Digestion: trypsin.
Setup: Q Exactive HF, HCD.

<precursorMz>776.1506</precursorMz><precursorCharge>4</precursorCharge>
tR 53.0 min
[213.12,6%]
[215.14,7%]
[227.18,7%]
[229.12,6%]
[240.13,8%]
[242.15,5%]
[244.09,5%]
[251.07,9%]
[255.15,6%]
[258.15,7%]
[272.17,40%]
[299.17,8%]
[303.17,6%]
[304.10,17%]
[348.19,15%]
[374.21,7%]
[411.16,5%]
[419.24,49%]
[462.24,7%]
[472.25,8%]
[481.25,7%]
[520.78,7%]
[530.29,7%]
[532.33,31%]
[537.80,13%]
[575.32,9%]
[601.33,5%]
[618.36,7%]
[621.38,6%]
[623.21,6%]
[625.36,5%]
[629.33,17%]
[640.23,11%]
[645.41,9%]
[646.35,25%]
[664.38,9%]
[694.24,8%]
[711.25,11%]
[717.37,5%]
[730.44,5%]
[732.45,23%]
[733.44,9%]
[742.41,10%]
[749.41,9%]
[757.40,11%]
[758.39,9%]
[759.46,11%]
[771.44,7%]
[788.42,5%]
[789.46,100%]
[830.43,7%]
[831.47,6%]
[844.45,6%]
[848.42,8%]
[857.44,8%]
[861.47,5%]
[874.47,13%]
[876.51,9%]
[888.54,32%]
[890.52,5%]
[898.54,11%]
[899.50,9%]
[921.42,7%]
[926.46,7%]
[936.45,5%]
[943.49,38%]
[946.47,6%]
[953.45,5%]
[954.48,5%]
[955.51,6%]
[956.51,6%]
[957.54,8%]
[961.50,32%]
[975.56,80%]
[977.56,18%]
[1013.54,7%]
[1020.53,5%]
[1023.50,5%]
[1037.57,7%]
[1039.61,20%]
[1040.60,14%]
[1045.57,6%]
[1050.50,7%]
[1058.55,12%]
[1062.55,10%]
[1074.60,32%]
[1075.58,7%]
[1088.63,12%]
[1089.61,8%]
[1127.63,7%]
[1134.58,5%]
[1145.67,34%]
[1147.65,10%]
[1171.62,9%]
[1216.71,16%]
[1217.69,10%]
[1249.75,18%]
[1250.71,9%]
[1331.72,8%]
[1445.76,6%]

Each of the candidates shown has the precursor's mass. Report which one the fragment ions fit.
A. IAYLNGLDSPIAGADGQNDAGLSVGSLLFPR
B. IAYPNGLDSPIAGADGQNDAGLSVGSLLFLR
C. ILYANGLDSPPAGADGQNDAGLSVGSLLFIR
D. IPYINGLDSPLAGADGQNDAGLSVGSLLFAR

Option A, IAYLNGLDSPIAGADGQNDAGLSVGSLLFPR.

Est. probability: 0.99
Marked peaks: y7 = 789.46 | y9 = 975.56 | y3 = 419.24 | y2 = 272.17 | y11 = 1145.67 | y8 = 888.54 | y4 = 532.33 | y6 = 732.45 | y12 = 1216.71 | b3 = 348.19 | y10 = 1088.63 | y5 = 645.41 | b5 = 575.32 | y9-H2O = 957.54 | y13 = 1331.72 | int. GLS-H2O = 240.13 | int. AYLN = 462.24 | int. GLS = 258.15 | y7-H2O = 771.44 | y2-NH3 = 255.15 | y14 = 1445.76 | y21-H2O++ = 1020.53 | int. GAD = 244.09 | int. IAG = 242.15